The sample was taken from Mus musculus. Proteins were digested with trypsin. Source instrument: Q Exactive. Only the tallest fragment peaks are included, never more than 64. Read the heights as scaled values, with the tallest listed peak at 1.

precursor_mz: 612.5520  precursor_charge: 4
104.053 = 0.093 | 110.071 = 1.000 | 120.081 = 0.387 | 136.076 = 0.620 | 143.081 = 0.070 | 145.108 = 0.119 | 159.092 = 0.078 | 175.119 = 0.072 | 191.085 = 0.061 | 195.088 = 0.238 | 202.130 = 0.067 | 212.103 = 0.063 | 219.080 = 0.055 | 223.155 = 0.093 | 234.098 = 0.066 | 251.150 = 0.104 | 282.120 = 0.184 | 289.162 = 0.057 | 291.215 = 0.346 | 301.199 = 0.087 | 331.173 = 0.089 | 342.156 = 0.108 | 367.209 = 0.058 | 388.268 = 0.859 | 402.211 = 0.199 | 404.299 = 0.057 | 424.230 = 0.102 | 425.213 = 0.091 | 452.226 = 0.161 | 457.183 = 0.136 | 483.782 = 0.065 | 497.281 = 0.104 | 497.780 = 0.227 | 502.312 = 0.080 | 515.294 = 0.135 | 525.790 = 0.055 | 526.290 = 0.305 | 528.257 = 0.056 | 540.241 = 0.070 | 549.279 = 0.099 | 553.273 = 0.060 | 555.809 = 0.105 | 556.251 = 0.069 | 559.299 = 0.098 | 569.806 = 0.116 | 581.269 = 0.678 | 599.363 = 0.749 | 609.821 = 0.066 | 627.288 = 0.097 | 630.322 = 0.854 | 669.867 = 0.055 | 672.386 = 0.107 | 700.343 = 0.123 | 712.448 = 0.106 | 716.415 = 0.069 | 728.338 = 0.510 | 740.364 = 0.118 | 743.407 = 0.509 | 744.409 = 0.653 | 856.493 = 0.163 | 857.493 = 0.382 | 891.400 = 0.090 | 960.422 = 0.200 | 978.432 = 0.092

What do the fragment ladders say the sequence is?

The precursor ion at m/z 612.5520 carries charge 4+, so its neutral mass is 2446.179 Da.

y series, C-terminal end first, starting from the mass of water plus a proton (19.018):
y1 291.215: +272.197 = K(+144.10)
y2 388.268: +97.053 = P
y3 502.312: +114.044 = N
y4 599.363: +97.051 = P
y5 712.448: +113.085 = L/I
Last y -> MH+ (whole peptide): 1734.74 = an unassigned stretch

In the b series, reading runs from the N-terminus and begins at a proton (1.007):
b1 202.130: +201.123 = G with the terminal +144.10
b2 289.162: +87.032 = S
b3 452.226: +163.064 = Y
b4 581.269: +129.043 = E
b5 728.338: +147.069 = F
b6 891.400: +163.062 = Y
b7 978.432: +87.032 = S

Across the two ladders, b 978.432 to the complement of y 712.448: 757.31 = an unassigned stretch

Together the steps give [+144.1021]-GSYEFYS[gap 757.31]LPNPK[+144.1021], with each open stretch written as its mass. L stands for leucine or isoleucine, which have the same mass.

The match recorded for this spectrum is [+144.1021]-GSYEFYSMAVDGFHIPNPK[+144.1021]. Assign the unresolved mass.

MAVDGFH accounts for the 757.31 gap (calc. 757.322).
The whole peptide comes to 2446.187 Da, against 2446.179 measured.

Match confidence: 99%
Fragment annotation: 110.071 (immonium H); 388.268 (y2); 599.363 (y4); 581.269 (b4); 136.076 (immonium Y); 728.338 (b5); 120.081 (immonium F); 291.215 (y1); 960.422 (b7-H2O); 452.226 (b3); 457.183 (internal DGFH); 700.343 (a5); 145.108 (tag ion); 342.156 (internal GFH); 712.448 (y5); 251.150 (internal HI); 424.230 (a3); 223.155 (internal HI-CO); 104.053 (immonium M); 978.432 (b7); 891.400 (b6); 502.312 (y3); 202.130 (b1); 212.103 (internal PN); 191.085 (internal SM-CO); 553.273 (a4); 289.162 (b2); 669.867 (y11++); 219.080 (internal SM)